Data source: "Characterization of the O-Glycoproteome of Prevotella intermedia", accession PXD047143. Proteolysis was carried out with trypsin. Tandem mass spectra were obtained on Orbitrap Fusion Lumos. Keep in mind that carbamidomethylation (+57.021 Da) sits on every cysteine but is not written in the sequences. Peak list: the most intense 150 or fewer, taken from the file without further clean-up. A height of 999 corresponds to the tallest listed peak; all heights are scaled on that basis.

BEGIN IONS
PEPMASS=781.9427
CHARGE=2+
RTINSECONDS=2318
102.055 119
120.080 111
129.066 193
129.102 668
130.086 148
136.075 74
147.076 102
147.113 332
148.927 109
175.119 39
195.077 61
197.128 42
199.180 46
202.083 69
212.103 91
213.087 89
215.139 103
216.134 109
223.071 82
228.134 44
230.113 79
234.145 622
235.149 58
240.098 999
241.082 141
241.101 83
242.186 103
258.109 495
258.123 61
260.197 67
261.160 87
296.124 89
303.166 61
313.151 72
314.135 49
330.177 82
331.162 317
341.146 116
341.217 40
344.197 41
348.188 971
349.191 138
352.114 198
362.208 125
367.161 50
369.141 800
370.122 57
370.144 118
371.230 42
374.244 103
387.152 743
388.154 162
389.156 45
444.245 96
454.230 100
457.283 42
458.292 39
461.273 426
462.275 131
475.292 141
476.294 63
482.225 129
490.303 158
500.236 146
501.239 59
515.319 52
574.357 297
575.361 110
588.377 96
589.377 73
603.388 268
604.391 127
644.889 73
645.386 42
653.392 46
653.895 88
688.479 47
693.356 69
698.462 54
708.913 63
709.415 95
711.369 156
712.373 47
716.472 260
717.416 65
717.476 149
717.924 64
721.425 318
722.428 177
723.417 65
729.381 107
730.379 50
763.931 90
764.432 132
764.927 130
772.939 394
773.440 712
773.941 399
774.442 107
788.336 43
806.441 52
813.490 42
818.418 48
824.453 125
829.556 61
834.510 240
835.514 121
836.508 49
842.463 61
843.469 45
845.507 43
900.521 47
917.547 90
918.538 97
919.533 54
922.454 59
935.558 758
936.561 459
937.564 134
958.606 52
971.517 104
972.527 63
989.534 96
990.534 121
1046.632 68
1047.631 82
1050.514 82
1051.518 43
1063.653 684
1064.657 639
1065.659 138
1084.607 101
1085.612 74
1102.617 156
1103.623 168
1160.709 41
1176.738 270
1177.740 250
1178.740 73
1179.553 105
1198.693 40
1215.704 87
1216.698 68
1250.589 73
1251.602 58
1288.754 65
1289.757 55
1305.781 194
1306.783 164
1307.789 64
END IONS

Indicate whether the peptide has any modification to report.
No, none.

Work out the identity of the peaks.
y1 at 147.113 | y2 at 234.145 | y3 at 348.188 | y4 at 461.273 | y5 at 574.357 | y6 at 721.425 | y7 at 834.510 | y8 at 935.558 | y9 at 1063.653 | y10 at 1176.738 | y11 at 1305.781 | y11++ at 653.392 | b2 at 258.109 | b3 at 387.152 | b4 at 500.236 | b6 at 729.381 | b7 at 842.463 | b8 at 989.534 | b9 at 1102.617 | b10 at 1215.704 | y1-H2O at 129.102 | y1-NH3 at 130.086 | y2-H2O at 216.134 | y3-H2O at 330.177 | y3-NH3 at 331.162 | y4-NH3 at 444.245 | y8-H2O at 917.547 | y8-NH3 at 918.538 | y9-NH3 at 1046.632 | y11-NH3 at 1288.754 | y12-NH3++ at 708.913 | b2-H2O at 240.098 | b2-NH3 at 241.082 | b3-H2O at 369.141 | b3-NH3 at 370.122 | b4-H2O at 482.225 | b6-H2O at 711.369 | b7-H2O at 824.453 | b8-H2O at 971.517 | b9-H2O at 1084.607 | a1 at 102.055 | a2 at 230.113 | parent-H2O++ at 772.939 | internal-TL-H2O at 197.128 | internal-NS at 202.083 | internal-TL at 215.139 | internal-IN at 228.134 | internal-IK at 242.186 | internal-LF at 261.160 | internal-LIN at 341.217 | internal-TLF-H2O at 344.197 | internal-TLF at 362.208 | internal-EIK at 371.230 | internal-LFL at 374.244 | internal-TLFL at 475.292 | internal-KTLF at 490.303 | immonium F at 120.080 | y2 isotope at 235.149 | b2-H2O isotope at 241.101 | y3 isotope at 349.191 | b3-H2O isotope at 370.144 | b3 isotope at 388.154 | b3 2nd isotope at 389.156 | y4 isotope at 462.275 | internal-TLFL isotope at 476.294 | b4 isotope at 501.239 | y5 isotope at 575.361 | y12-NH3++ isotope at 709.415 | b6-H2O isotope at 712.373 | y6 isotope at 722.428 | b6 isotope at 730.379 | parent-H2O++ isotope at 773.440 | parent-H2O++ 2nd isotope at 773.941 | parent-H2O++ 3rd isotope at 774.442 | y7 isotope at 835.514 | b7 isotope at 843.469 | y8 isotope at 936.561 | y8 2nd isotope at 937.564 | b8-H2O isotope at 972.527 | y9-NH3 isotope at 1047.631 | y9 isotope at 1064.657 | y9 2nd isotope at 1065.659 | b9-H2O isotope at 1085.612 | b9 isotope at 1103.623 | y10 isotope at 1177.740 | y10 2nd isotope at 1178.740 | b10 isotope at 1216.698 | y11-NH3 isotope at 1289.757 | y11 isotope at 1306.783 | y11 2nd isotope at 1307.789

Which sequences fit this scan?
EQEIKTLFLINSK
Reliability: 99%

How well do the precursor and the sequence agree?
We calculate m/z 781.9431, so the error is -0.5 ppm.

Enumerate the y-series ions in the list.
y1, y2, y3, y4, y5, y6, y7, y8, y9, y10 and y11.

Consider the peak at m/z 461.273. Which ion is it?
m/z 461.273, ion y4, the last 4 residues (INSK), charge 1+.